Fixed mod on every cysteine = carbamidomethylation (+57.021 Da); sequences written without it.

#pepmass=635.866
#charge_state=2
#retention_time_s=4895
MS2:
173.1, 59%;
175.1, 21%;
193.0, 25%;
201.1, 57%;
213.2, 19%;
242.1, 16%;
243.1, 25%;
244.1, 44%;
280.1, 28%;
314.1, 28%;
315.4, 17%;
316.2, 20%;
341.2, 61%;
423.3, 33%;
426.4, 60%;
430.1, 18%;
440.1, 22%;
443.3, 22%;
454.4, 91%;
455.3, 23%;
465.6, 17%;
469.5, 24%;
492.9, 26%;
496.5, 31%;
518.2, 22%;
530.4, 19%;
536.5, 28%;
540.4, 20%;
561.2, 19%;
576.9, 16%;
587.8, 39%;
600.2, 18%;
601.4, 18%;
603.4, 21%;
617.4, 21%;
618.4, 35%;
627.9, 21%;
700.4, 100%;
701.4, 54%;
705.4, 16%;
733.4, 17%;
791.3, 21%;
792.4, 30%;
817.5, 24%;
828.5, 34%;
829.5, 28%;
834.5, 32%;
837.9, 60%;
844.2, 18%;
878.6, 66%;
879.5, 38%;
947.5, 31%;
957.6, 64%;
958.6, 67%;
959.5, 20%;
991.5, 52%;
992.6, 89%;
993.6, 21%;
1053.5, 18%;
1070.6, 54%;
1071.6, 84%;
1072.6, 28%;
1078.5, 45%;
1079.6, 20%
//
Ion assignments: 193.0 y_2 +SS, 280.1 y_3 +S, 603.4 y_6 +PIL, 700.4 y_7 +P, 828.5 y_8 +K, 957.6 y_9 +E, 1070.6 y_10 +I, 201.1 b_2 +SL, 314.1 b_3 +I, 443.3 b_4 +E, 878.6 b_8, 991.5 b_9 +L, 496.5 b_9^2, 1078.5 b_10 +S, 175.1 y_2-H2O, 173.1 a_2, 701.4 y_7 M+1, 879.5 b_8 M+1, 1079.6 b_10 M+1
Interpretation: SLIEKPPILSSS
Match confidence: very strong, 99%
Modified residues: none
Calculated monoisotopic mass: 1269.7180 Da
Explained intensity: 37%
Bond coverage: 8 of 11
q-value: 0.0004
Protein match: Mediator of RNA polymerase II transcription subunit 19 (MED19, A0JLT2)
Residues: 129-140
Neutral mass: 1269.717 Da
Cleavage: one end was not made by the enzyme

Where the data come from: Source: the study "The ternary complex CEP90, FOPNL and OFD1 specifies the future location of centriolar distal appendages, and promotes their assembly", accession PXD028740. The sample originates from Homo sapiens. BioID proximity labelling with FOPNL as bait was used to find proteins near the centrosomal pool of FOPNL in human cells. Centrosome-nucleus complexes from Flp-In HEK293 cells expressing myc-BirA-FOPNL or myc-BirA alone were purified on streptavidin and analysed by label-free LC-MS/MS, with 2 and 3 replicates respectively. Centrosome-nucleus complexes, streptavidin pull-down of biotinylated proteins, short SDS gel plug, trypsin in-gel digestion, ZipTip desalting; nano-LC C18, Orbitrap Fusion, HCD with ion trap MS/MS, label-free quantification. Conditions of this sample: strain: HEK293 Flp-In T-REx; material: centrosome-nucleus complexes; extract: streptavidin pull-down (BioID). Enzymatic digestion was performed using trypsin. Instrument = Orbitrap Fusion; fragmentation = CID. Fragments were measured at unit resolution, so match them within 0.5 m/z.